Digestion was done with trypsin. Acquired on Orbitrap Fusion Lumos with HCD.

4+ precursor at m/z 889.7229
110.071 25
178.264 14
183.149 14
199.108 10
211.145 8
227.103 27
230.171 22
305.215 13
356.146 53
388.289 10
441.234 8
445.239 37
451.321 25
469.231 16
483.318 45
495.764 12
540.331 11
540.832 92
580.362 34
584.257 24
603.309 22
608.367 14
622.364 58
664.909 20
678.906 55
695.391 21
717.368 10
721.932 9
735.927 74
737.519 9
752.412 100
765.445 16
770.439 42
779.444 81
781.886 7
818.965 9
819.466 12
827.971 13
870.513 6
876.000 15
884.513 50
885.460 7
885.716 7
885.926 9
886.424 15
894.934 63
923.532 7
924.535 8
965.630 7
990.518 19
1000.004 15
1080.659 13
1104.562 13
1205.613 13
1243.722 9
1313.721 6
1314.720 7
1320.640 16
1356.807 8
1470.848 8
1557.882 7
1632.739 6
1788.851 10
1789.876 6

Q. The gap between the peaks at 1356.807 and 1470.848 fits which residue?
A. The separation is 114.041, consistent with asparagine (N) at residue mass 114.043.

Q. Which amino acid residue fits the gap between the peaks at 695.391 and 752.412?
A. Between the peaks lies a gap of 57.021, matching glycine (G), for which the residue mass is 57.021.

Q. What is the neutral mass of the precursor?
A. Computed: 3554.862 Da. Method: (m/z − 1.00728) × 4.

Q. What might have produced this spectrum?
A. [+304.2071]-K[+304.2071]LDDYLNSPLPEEIDTNTHGDEK[+304.2071]
Probability correct: 0.99
Next best: none

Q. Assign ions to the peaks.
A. 451.321 y1; 580.362 y2; 695.391 y3; 752.412 y4; 445.239 y5 2+; 990.518 y6; 495.764 y6 2+; 1104.562 y7; 1205.613 y8; 603.309 y8 2+; 1320.640 y9; 717.368 y10 2+; 781.886 y11 2+; 1788.851 y13; 894.934 y13 2+; 1000.004 y15 2+; 737.519 b1; 965.630 b3; 483.318 b3 2+; 1080.659 b4; 540.832 b4 2+; 1243.722 b5; 622.364 b5 2+; 1356.807 b6; 678.906 b6 2+; 1470.848 b7; 735.927 b7 2+; 1557.882 b8; 779.444 b8 2+; 827.971 b9 2+; 884.513 b10 2+; 885.926 y13-H2O 2+; 886.424 y13-NH3 2+; 770.439 b8-H2O 2+; 818.965 b9-H2O 2+; 876.000 b10-NH3 2+; 885.460 prec-NH3 4+; 183.149 internal PL-CO; 199.108 internal PE-CO; 211.145 internal PL; 227.103 internal PE; 356.146 internal PEE; 469.231 internal LPEE; 584.257 internal PEEID; 110.071 imm H; 305.215 tag ion; 819.466 b9-H2O 2+ isotope; 885.716 prec-NH3 4+ isotope

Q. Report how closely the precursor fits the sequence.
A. The theoretical m/z is 889.7213, which gives an error of +1.8 ppm.

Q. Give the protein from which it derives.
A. Chloride intracellular channel protein 5 (Clic5, Q8BXK9), residues 147 to 169.

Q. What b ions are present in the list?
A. b1, b3, b4, b5, b6, b7, b8, b9 and b10.

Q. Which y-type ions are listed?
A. y1, y2, y3, y4, y5, y6, y7, y8, y9, y10, y11, y13 and y15.